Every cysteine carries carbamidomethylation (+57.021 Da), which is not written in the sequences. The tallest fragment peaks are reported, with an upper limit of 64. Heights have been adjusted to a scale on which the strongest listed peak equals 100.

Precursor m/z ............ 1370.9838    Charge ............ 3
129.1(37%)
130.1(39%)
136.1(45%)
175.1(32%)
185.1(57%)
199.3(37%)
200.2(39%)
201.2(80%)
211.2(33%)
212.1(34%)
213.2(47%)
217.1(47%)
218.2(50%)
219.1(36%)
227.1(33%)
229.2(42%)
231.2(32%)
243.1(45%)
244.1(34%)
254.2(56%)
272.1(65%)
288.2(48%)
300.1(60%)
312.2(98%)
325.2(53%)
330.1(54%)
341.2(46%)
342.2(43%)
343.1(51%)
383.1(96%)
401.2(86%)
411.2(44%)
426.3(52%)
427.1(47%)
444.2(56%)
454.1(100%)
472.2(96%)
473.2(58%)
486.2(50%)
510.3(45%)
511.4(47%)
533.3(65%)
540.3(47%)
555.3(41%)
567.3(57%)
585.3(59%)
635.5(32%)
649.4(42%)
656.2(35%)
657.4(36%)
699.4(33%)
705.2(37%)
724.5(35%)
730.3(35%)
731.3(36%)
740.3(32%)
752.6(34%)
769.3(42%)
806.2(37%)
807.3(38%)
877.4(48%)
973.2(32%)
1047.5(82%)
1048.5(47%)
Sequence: ESLAAITTAQNLATEMDDEYVSTEHLMVGLATGDSEVAK (90%)
Chemical formula: C173H280N44O67S2 | Error: -0.0 ppm | Protein match: Chaperone protein ClpB (clpB, I7G296) | Observed mass: 4109.930 Da | Residues the ladder does not order: E1-S2, T7-V28, G29-L30, A31-T32, G33-D34, S35-V37, A38-K39
What each peak is: y2 at 218.2; y5 at 533.3; y7 at 705.2; y9 at 877.4; y11 at 1047.5; b2 at 217.1; b3 at 330.1; b4 at 401.2; b5 at 472.2; b6 at 585.3; Y immonium at 136.1; y11 isotope at 1048.5

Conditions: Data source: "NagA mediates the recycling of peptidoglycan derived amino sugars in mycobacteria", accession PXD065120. Sample organism: Mycolicibacterium smegmatis. Sample details: material: whole cells; medium: Middlebrook 7H9; time: mid-exponential phase (OD600 0.8); genotype: nagA deletion mutant. Enzyme: trypsin. MS used: Orbitrap Fusion. Fragment masses are of low resolution, good to about 0.5 m/z.